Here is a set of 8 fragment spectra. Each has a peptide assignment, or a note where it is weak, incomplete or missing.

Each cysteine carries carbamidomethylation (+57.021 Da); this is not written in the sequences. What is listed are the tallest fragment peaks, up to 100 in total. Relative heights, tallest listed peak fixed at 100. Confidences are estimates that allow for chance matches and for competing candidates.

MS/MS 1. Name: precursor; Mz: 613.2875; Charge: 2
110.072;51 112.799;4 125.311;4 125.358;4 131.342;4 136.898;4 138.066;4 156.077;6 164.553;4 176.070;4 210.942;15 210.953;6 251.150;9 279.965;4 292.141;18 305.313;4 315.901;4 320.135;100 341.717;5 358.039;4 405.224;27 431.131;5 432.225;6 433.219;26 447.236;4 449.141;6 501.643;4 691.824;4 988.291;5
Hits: unassigned
Measured neutral mass: 1224.560 Da

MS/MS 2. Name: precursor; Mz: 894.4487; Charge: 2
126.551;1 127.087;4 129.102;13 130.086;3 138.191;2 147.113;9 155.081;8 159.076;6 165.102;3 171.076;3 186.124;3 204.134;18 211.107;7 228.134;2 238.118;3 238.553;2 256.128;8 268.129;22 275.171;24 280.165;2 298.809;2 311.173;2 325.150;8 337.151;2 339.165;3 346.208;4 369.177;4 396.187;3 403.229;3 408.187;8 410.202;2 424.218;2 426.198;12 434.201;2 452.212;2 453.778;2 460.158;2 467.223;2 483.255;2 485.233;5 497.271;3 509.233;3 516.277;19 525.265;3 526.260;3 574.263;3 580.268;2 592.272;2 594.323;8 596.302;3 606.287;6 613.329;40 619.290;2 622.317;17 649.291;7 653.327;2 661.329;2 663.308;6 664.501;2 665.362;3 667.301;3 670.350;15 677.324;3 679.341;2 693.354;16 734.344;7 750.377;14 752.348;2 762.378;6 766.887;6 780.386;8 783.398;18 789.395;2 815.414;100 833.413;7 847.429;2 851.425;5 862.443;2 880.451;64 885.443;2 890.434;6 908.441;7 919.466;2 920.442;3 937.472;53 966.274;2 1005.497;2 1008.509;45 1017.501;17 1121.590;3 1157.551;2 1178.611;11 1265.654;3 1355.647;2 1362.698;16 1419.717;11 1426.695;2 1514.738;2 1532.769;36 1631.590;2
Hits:
  TGPP[+15.9949]GPSGIAGPP[+15.9949]GPP[+15.9949]GAAGK, high, 90%
  TGPP[+15.9949]GPSGIAGPP[+15.9949]GP[+15.9949]PGAAGK, very low, 5%
Too few site-determining ions to place the modification firmly.
Error: -1.2 ppm | Measured neutral mass: 1786.883 Da
Marked peaks (first sequence): 127.087 int GP-CO; 129.102 y1-H2O; 130.086 y1-NH3; 147.113 y1; 155.081 int GP; 159.076 b2; 171.076 int P[+15.9949]G; 186.124 y2-H2O; 204.134 y2; 211.107 int PP[+15.9949]; 228.134 a3; 238.118 b3-H2O; 256.128 b3; 268.129 int GPP[+15.9949]; 275.171 y3; 325.150 int GPP[+15.9949]G; 339.165 int AGPP[+15.9949]; 346.208 y4; 369.177 b4; 403.229 y5; 408.187 b5-H2O; 410.202 int PP[+15.9949]GAA; 426.198 b5; 452.212 int PP[+15.9949]GPS; 467.223 int PP[+15.9949]GAAG; 483.255 int PSGIAG; 509.233 int PP[+15.9949]GPSG; 516.277 y6; 525.265 int P[+15.9949]GPSGI; 592.272 b7-H2O; 596.302 y7-NH3; 613.329 y7; 649.291 b8-H2O; 653.327 y8-NH3; 667.301 b8; 670.350 y8; 762.378 b9-H2O; 766.887 y18²⁺; 780.386 b9; 783.398 y9; 815.414 y19²⁺; 833.413 b10-H2O; 851.425 b10; 880.451 y10; 885.443 p-H2O²⁺; 890.434 b11-H2O; 908.441 b11; 920.442 y11-NH3; 937.472 y11; 1005.497 b12; 1008.509 y12; 1121.590 y13; 1157.551 b14-H2O; 1178.611 y14; 1265.654 y15; 1362.698 y16; 1419.717 y17; 1532.769 y18

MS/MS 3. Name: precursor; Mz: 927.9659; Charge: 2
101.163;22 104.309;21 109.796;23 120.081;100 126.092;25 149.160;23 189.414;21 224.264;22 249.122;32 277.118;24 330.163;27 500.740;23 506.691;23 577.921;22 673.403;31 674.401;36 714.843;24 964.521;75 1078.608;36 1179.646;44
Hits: no confident match
Measured neutral mass: 1853.917 Da

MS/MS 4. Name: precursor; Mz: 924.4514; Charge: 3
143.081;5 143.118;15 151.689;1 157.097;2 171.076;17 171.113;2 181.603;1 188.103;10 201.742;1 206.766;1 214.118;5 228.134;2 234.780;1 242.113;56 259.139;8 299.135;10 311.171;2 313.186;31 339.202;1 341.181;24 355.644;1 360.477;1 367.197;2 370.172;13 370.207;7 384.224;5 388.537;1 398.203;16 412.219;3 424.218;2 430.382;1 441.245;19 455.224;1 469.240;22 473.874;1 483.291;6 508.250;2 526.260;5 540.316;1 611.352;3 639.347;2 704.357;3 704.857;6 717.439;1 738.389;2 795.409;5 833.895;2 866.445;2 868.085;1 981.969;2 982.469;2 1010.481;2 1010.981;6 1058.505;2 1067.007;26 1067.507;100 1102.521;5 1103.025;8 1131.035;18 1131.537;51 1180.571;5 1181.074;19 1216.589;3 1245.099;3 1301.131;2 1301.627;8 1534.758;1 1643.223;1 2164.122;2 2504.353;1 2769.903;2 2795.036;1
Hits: no reliable match
Measured neutral mass: 2770.332 Da

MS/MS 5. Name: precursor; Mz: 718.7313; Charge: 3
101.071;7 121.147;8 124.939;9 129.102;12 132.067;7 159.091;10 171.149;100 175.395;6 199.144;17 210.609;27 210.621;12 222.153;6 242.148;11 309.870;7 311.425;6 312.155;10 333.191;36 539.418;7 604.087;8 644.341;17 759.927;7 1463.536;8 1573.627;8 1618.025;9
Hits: no confident match
Measured neutral mass: 2153.172 Da

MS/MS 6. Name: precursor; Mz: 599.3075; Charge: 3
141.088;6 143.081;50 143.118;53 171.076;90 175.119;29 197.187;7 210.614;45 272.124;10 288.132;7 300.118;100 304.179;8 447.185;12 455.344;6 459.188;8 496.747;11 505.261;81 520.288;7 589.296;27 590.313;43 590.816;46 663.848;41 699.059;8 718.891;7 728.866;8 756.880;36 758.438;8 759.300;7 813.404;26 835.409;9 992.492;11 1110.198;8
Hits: unknown
Measured neutral mass: 1794.901 Da

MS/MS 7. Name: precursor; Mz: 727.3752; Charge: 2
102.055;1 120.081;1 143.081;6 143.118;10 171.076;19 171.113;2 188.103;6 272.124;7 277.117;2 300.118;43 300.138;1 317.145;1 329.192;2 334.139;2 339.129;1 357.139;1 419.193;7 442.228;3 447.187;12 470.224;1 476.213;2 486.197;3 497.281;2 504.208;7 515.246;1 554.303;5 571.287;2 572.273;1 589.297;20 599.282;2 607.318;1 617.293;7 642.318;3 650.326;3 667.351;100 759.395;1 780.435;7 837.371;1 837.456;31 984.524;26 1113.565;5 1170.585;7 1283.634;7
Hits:
  GLP[+15.9949]GEFGLP[+15.9949]GPAGPR, very high, 99%
Error: -0.2 ppm | Measured neutral mass: 1452.736 Da
Marked peaks: 102.055 imm. E; 120.081 imm. F; 143.081 int P[+15.9949]G-CO; 143.118 a2; 171.076 int P[+15.9949]G; 171.113 b2; 277.117 int EF; 300.118 int P[+15.9949]GE; 329.192 y3; 334.139 int GEF; 442.228 a5; 447.187 int P[+15.9949]GEF; 470.224 b5; 497.281 y5; 504.208 int P[+15.9949]GEFG; 554.303 y6; 589.297 a6; 599.282 b6-H2O; 617.293 b6; 642.318 y13²⁺; 650.326 y7-NH3; 667.351 y7; 780.435 y8; 837.456 y9; 984.524 y10; 1113.565 y11; 1170.585 y12; 1283.634 y13

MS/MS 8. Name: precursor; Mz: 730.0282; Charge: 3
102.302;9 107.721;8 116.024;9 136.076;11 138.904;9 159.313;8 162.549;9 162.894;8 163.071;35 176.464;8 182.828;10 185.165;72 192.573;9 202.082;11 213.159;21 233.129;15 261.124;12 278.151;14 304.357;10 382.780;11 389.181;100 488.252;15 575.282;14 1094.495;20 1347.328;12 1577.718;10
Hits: unidentified
Measured neutral mass: 2187.063 Da

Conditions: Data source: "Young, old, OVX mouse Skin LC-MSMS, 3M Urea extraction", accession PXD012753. The sample derives from Mus musculus. Measured on Q Exactive.